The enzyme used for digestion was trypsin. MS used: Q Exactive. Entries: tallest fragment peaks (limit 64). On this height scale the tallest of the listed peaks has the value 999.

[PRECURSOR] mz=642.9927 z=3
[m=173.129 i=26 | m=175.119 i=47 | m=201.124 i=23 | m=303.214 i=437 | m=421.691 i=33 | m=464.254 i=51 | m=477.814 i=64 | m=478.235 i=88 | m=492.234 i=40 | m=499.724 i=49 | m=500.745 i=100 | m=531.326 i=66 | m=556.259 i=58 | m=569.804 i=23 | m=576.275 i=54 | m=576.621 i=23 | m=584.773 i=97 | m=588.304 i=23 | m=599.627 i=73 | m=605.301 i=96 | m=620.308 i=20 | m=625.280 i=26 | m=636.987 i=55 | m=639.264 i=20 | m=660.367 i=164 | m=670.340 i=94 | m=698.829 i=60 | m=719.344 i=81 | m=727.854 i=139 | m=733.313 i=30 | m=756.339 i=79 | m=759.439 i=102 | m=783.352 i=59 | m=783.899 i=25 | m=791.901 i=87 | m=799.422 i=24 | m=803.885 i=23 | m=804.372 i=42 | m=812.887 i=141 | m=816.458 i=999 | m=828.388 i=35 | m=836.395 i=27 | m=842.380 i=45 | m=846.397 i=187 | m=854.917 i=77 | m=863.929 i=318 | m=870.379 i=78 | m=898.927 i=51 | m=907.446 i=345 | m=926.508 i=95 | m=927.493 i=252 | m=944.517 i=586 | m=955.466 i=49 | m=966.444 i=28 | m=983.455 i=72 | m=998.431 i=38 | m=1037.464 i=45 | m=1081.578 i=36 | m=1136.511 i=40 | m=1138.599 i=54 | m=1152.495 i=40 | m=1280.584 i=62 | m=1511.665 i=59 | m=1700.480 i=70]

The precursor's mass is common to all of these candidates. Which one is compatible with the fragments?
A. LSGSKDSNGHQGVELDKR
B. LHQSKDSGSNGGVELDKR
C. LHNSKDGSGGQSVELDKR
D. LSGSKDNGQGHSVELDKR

LSGSKDSNGHQGVELDKR, labeled A.

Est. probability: 99%
Explained peaks: 175.12: y1; 303.21: y2; 531.33: y4; 660.37: y5; 759.44: y6; 816.46: y7; 944.52: y8; 1081.58: y9; 1138.60: y10; 569.80: y10^2; 670.34: y12^2; 727.85: y13^2; 791.90: y14^2; 863.93: y16^2; 907.45: y17^2; 605.30: y17^3; 201.12: b2; 588.30: b6; 846.40: b9; 983.46: b10; 492.23: b10^2; 556.26: b11^2; 584.77: b12^2; 698.83: b14^2; 812.89: b16^2; 926.51: y8-H2O; 927.49: y8-NH3; 464.25: y8-NH3^2; 719.34: y13-NH3^2; 854.92: y16-H2O^2; 898.93: y17-NH3^2; 828.39: b9-H2O; 803.89: b16-H2O^2; 804.37: b16-NH3^2; 173.13: a2; 955.47: a10; 636.99: precursor-H2O^3